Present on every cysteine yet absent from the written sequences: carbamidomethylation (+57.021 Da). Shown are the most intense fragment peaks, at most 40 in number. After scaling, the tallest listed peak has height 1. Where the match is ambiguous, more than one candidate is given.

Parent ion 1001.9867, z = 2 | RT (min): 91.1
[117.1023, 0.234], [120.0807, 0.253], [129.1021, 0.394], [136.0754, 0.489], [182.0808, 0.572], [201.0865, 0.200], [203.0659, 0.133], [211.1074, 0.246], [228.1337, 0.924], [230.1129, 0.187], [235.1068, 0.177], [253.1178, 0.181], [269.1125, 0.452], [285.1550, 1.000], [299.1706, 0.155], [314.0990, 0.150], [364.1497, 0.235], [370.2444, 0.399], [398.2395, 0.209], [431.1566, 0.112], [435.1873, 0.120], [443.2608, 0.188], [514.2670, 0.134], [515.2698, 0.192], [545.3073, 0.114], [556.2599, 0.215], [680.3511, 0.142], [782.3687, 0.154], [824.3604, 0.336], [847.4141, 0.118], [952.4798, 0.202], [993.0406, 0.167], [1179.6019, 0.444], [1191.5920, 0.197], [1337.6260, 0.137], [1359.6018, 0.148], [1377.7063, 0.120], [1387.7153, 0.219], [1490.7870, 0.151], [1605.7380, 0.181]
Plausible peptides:
* VQGIFVEKYDPTIEDSY | 99%
Molecular formula: C92H135N19O31; Monoisotopic mass: 2001.9571 Da; Mass error: +0.9 ppm
Peaks accounted for:
[117.1023, 0.234] ?, [120.0807, 0.253] F immonium, [129.1021, 0.394] ?, [136.0754, 0.489] Y immonium, [182.0808, 0.572] y1, [201.0865, 0.200] ?, [203.0659, 0.133] internal-DS, [211.1074, 0.246] b2-NH3, [228.1337, 0.924] b2, [230.1129, 0.187] ?, [235.1068, 0.177] ?, [253.1178, 0.181] ?, [269.1125, 0.452] y2, [285.1550, 1.000] b3, [299.1706, 0.155] internal-QGI, [314.0990, 0.150] ?, [364.1497, 0.235] ?, [370.2444, 0.399] a4, [398.2395, 0.209] b4, [431.1566, 0.112] ?, [435.1873, 0.120] ?, [443.2608, 0.188] ?, [514.2670, 0.134] ?, [515.2698, 0.192] ?, [545.3073, 0.114] b5, [556.2599, 0.215] internal-PTIED, [680.3511, 0.142] b12-H2O++, [782.3687, 0.154] ?, [824.3604, 0.336] y7, [847.4141, 0.118] ?, [952.4798, 0.202] ?, [993.0406, 0.167] ?, [1179.6019, 0.444] b10, [1191.5920, 0.197] ?, [1337.6260, 0.137] ?, [1359.6018, 0.148] y11, [1377.7063, 0.120] b12, [1387.7153, 0.219] ?, [1490.7870, 0.151] b13, [1605.7380, 0.181] y13

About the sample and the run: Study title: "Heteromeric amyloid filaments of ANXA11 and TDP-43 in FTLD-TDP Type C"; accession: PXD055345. The analysed material came from Homo sapiens. Experimental condition: material: prefrontal cortex, sarkosyl-insoluble filament extract; clinical group: FTLD-TDP type C; extract: sarkosyl-insoluble, chymotrypsin digest; fraction: 4. The sample was digested using chymotrypsin. Instrument: Q Exactive Plus (fragmentation by HCD).